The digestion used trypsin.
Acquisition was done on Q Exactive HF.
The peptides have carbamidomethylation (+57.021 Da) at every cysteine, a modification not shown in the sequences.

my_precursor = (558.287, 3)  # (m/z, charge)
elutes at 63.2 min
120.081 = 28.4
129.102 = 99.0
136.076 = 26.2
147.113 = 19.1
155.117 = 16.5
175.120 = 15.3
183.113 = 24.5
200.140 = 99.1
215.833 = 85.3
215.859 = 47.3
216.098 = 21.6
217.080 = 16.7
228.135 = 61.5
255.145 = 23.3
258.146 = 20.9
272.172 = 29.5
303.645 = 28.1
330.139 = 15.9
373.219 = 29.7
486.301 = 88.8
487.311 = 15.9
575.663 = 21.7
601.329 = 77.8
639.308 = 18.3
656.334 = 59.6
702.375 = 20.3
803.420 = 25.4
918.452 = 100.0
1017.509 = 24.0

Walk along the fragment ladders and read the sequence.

The precursor ion at m/z 558.287 carries charge 3+, so its neutral mass is 1671.839 Da.

Reading the y ions from the C-terminus, with water plus a proton (19.018) as the start:
y1 175.120: +156.102 = R
y2 272.172: +97.052 = P
y3 373.219: +101.047 = T
y4 486.301: +113.082 = L/I
y5 601.329: +115.028 = D
y6 702.375: +101.046 = T
y7 803.420: +101.045 = T
y8 918.452: +115.032 = D
y9 1017.509: +99.057 = V
What remains between the final y ion and the whole peptide (MH+)? 655.34 = an unassigned stretch

Here is the b series, read from the N-terminus and starting from a proton (1.007):
b2 228.135: +227.128 = possibly A + R, or L/I + N, or Q + V
b? 656.334: +428.199 = an unassigned stretch

So far the sequence reads [227.128 Da][428.199 Da]VDTTDLTPR, with masses in place of the unread parts. L stands for leucine or isoleucine, which have the same mass.

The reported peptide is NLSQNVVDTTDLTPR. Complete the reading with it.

Gap 227.128 -> NL (227.127)
Gap 428.199 -> SQNV (428.202)
Peptide mass: 1671.843 Da (calculated).

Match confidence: 0.99
Assignments: 918.452 y8, 200.140 a2, 486.301 y4, 601.329 y5, 228.135 b2, 656.334 b6, 373.219 y3, 272.172 y2, 803.420 y7, 1017.509 y9, 255.145 y2-NH3, 216.098 internal SQ, 702.375 y6, 639.308 b6-NH3, 217.080 internal DT, 330.139 internal SQN, 175.120 y1